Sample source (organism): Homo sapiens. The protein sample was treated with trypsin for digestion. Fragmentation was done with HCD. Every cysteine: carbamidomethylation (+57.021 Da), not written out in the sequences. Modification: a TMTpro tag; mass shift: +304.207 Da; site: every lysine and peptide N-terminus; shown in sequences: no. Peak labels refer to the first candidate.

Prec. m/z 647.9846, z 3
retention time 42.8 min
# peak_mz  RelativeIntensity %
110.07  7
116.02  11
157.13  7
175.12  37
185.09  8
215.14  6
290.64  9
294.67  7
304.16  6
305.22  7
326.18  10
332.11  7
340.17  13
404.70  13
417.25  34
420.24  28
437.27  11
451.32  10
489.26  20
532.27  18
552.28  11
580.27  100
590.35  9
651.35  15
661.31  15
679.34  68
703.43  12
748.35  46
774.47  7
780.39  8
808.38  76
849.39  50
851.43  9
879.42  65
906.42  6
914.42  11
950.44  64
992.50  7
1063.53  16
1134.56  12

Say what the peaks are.
- y1, 175.12
- y2, 304.16
- y3, 417.25
- y4, 532.27
- y5, 661.31
- y6, 748.35
- y7, 849.39
- y8, 950.44
- y9, 1063.53
- y10, 1134.56
- b1, 420.24
- b2, 580.27
- b3, 679.34
- b4, 808.38
- b5, 879.42
- b6, 992.50
- a2, 552.28
- a3, 651.35
- a4, 780.39
- a5, 851.43
- internal LT, 215.14
- internal SED, 332.11
- whole tag, 305.22

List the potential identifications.
DCVEALTTSEDIER
Match probability: 99%

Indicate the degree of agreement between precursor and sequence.
The m/z should be 647.9847 in theory, so the error is -0.1 ppm.

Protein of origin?
Telomere length regulation protein TEL2 homolog (TELO2, Q9Y4R8), residues 517 to 530.

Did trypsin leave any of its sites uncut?
No.